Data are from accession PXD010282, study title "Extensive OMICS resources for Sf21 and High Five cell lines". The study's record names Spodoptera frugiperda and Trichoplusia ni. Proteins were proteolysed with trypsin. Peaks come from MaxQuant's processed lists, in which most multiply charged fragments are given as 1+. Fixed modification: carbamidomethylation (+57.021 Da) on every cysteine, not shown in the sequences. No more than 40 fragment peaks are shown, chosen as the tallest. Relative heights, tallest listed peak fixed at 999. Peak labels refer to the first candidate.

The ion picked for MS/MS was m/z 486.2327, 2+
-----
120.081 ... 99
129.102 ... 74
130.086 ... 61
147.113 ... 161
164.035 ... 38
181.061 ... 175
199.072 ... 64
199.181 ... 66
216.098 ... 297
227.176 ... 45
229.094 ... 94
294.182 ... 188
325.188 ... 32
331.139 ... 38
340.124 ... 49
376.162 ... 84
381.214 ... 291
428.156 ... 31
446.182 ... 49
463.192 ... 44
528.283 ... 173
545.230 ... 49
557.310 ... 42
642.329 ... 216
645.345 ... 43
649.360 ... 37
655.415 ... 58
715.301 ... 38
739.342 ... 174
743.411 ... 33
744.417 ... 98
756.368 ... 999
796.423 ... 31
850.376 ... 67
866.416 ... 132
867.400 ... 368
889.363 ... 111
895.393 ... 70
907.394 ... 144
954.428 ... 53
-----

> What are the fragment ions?
147.113 [y1], 294.182 [y2], 381.214 [y3], 528.283 [y4], 642.329 [y5], 756.368 [y6], 216.098 [b2], 129.102 [y1-H2O], 130.086 [y1-NH3], 739.342 [y6-NH3], 866.416 [y7-H2O], 867.400 [y7-NH3], 199.072 [b2-NH3], 229.094 [NN internal], 376.162 [NNF internal], 463.192 [NNFS internal], 120.081 [imm F]

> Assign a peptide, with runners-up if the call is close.
SQNNFSFK
Reliability: 0.99

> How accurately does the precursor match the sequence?
Compared with the calculated m/z (486.2327), the error amounts to 0.0 ppm.

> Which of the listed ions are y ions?
y1, y2, y3, y4, y5 and y6.

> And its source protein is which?
Surfeit locus protein 6 homolog (LOC113492577, A0A7E5VC54, Trichoplusia ni), residues 80 to 87.

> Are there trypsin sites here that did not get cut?
None were missed.